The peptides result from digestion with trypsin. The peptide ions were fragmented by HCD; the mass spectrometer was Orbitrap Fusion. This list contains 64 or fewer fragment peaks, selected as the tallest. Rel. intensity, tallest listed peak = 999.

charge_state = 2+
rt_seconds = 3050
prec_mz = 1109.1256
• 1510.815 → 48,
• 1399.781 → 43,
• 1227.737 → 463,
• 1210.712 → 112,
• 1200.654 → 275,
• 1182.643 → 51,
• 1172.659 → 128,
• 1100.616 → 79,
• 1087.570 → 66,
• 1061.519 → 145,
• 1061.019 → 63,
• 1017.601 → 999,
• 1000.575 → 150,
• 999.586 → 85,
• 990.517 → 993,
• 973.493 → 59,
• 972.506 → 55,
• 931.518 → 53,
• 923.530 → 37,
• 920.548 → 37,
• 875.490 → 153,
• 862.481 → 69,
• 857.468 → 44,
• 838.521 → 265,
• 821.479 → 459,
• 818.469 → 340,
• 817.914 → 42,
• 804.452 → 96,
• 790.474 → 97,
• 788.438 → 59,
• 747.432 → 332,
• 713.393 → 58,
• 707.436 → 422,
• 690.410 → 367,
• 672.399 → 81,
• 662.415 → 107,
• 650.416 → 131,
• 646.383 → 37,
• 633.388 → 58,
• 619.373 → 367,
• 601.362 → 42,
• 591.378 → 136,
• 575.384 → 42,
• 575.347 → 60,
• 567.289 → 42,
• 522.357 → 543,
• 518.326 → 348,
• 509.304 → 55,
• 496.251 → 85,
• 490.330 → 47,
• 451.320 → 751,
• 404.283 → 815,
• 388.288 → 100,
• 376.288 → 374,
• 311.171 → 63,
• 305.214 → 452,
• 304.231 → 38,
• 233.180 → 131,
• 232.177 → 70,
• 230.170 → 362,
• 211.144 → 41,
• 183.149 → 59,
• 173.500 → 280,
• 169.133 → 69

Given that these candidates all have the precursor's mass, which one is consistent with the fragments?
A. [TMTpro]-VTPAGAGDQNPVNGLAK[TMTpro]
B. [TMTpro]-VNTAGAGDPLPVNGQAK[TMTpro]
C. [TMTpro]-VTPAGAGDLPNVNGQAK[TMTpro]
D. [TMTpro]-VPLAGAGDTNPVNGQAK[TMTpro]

B ([TMTpro]-VNTAGAGDPLPVNGQAK[TMTpro]). Ion types: b and y; matched: 3 for A, 20 for B, 8 for C and 10 for D.

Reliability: 0.99
Peak assignments:
  183.15 int(PL-CO)
  211.14 int(PL)
  305.21 cleaved tag
  311.17 int(PVN)
  376.29 a1
  404.28 b1
  451.32 y1
  490.33 a2
  496.25 int(PVNGQ)
  518.33 b2
  522.36 y2
  567.29 int(PVNGQA)
  591.38 a3
  601.36 b3-H2O
  619.37 b3
  633.39 y3-NH3
  650.42 y3
  662.42 a4
  672.40 b4-H2O
  690.41 b4
  707.44 y4
  747.43 b5
  790.47 a6
  804.45 y5-NH3
  818.47 b6
  821.48 y5
  875.49 b7
  920.55 y6
  972.51 b8-H2O
  973.49 b8-NH3
  990.52 b8
  1000.58 y7-NH3
  1017.60 y7
  1087.57 b9
  1100.62 parent-NH3++
  1172.66 a10
  1182.64 b10-H2O
  1200.65 b10
  1210.71 y9-NH3
  1227.74 y9
  1399.78 y11
  1510.82 b13